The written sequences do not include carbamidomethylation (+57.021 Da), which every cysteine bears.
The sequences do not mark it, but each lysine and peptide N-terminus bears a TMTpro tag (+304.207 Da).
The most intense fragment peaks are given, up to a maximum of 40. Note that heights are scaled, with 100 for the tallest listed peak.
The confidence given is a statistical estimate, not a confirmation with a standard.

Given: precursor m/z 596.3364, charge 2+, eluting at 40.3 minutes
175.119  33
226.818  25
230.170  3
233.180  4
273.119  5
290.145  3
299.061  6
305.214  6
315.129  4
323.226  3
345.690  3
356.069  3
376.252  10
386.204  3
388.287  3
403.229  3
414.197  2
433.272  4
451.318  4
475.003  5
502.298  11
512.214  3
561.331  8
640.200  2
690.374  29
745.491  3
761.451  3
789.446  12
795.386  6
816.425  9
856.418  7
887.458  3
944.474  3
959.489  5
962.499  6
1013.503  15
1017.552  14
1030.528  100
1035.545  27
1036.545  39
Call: AGQEVLN(deam)R
Assignment confidence: 99%
Molecular formula: C44[13C]7H87N13[15N]2O17
Precursor error: +0.2 ppm
Explained intensity: 37%
Cleavages seen: 7 of 7
Protein: Large ribosomal subunit protein bL34 (rpmH, A0A150WQE0)
Residues: 26-33
Neutral mass: 1190.658 Da
Fragment matches:
175.119  33 (y_1)
226.818  25 (?)
230.170  3 (?)
233.180  4 (?)
273.119  5 (y_2-NH3)
290.145  3 (y_2)
299.061  6 (?)
305.214  6 (cleaved tag)
315.129  4 (int. GQE)
323.226  3 (?)
345.690  3 (?)
356.069  3 (?)
376.252  10 (b_1)
386.204  3 (y_3-NH3)
388.287  3 (?)
403.229  3 (y_3)
414.197  2 (int. GQEV)
433.272  4 (b_2)
451.318  4 (?)
475.003  5 (?)
502.298  11 (y_4)
512.214  3 (?)
561.331  8 (b_3)
640.200  2 (?)
690.374  29 (b_4)
745.491  3 (?)
761.451  3 (a_5)
789.446  12 (b_5)
795.386  6 (?)
816.425  9 (y_7)
856.418  7 (?)
887.458  3 (?)
944.474  3 (?)
959.489  5 (?)
962.499  6 (?)
1013.503  15 (?)
1017.552  14 (b_7)
1030.528  100 (?)
1035.545  27 (?)
1036.545  39 (?)

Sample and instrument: Digestion enzyme: trypsin. These spectra were measured on Orbitrap Fusion Lumos.